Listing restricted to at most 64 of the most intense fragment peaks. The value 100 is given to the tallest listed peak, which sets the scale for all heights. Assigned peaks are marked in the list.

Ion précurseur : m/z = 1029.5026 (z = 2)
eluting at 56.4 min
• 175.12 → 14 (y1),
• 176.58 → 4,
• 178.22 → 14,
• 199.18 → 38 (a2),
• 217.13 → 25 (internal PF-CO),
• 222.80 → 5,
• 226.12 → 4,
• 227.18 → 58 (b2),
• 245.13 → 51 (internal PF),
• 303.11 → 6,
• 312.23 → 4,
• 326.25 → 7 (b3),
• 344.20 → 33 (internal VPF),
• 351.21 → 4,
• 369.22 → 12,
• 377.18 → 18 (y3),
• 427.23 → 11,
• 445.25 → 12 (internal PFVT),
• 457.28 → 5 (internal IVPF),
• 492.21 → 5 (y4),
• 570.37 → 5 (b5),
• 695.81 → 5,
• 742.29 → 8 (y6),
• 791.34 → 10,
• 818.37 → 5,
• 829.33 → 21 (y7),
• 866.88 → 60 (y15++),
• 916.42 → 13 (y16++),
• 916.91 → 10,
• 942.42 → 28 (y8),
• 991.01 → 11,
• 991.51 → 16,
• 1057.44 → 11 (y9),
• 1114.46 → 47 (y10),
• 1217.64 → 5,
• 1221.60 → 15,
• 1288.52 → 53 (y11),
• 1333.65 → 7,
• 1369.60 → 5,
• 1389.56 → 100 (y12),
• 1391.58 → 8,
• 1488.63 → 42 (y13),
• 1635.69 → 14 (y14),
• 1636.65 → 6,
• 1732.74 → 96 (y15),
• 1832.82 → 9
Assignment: IIVPFVTC(pam)GDLSSYDSDR, probability 90%
Modifications: propionamide on C8; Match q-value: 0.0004; Protein match: tRNA (cytidine(32)/guanosine(34)-2'-O)-methyltransferase (FTSJ1, Q9UET6); Position in protein: 231-248; Protein's organism: Homo sapiens; Precursor neutral mass: 2056.991 Da; Order taken from the database: S13-Y14, S16-D17

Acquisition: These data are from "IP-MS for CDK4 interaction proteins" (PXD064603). This one is from Homo sapiens. The sample: strain: HEK-293T; material: cells; genotype: Flag empty vector; treatment: anti-Flag immunoprecipitation; time: 48 h after transfection; extract: Flag M2-agarose pull-down, SDS-PAGE. The enzyme used for digestion was trypsin. Fragmentation by HCD; spectra measured on Orbitrap Fusion Lumos.